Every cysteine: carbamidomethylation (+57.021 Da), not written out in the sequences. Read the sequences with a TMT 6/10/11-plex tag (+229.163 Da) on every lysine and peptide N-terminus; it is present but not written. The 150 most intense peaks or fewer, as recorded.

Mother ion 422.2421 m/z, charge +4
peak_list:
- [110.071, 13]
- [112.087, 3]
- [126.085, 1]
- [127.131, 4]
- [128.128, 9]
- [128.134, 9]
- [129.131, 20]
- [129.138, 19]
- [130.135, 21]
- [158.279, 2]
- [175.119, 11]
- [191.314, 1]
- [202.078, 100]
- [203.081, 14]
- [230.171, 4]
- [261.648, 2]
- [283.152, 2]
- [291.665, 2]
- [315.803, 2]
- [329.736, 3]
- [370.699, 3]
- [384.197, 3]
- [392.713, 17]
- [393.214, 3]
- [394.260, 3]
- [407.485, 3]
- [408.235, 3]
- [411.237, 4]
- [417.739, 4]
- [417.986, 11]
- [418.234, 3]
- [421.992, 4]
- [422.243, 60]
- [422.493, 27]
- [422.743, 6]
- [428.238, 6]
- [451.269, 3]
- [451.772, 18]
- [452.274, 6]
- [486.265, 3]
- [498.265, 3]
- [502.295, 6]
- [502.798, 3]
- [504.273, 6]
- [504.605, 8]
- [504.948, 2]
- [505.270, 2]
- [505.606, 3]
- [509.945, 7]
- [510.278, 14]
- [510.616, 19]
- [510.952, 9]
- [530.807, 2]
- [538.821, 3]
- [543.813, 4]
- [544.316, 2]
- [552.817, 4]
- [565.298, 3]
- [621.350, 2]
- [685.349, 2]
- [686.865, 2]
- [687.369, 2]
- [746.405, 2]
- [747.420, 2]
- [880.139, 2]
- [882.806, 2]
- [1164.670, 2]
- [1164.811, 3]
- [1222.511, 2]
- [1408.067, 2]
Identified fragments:
110.071: Imm-H
112.087: Imm-R-NH3
127.131: reporter ion
128.128: reporter ion
128.134: reporter ion
129.131: reporter ion
129.138: reporter ion
130.135: reporter ion
175.119: y1
230.171: intact tag
283.152: y4-NH3²⁺
291.665: y4²⁺
329.736: b2²⁺
384.197: y6-NH3²⁺
392.713: y6²⁺
393.214: y6²⁺ 13C
394.260: b3²⁺
417.739: prec-H2O⁴⁺
417.986: prec-NH3⁴⁺
418.234: prec-NH3⁴⁺ 13C
422.243: prec⁴⁺
422.493: prec⁴⁺ 13C
422.743: prec⁴⁺ 13C2
428.238: y3-NH3
451.772: b4²⁺
452.274: b4²⁺ 13C
502.295: b5²⁺
502.798: b5²⁺ 13C
543.813: b6-H2O²⁺
544.316: b6-H2O²⁺ 13C
552.817: b6²⁺
565.298: y4-NH3
621.350: b7²⁺
747.420: b9-H2O²⁺
Interpretation: AKEDTTHNRR
Posterior probability: 99%
Modified residues: only the fixed ones | Molecular formula: C64[13C]8H122N22[15N]2O22 | Calculated monoisotopic mass: 1684.9375 Da | Bond coverage: 7 of 9 | Precursor neutral mass: 1684.939 Da | Order not shown by the fragments: A1-K2, N8-R9

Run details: The sample analysed here came from Chryseobacterium sp. P567. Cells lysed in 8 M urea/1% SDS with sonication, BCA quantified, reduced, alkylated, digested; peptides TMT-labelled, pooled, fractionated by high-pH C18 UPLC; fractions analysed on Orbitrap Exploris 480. Sample conditions: strain: WX1; material: cells; time: 24 h; medium: doxycycline degradation medium. Proteins were subjected to digestion with trypsin. The fragmentation method was HCD, and the measurements were made on Orbitrap Exploris 480.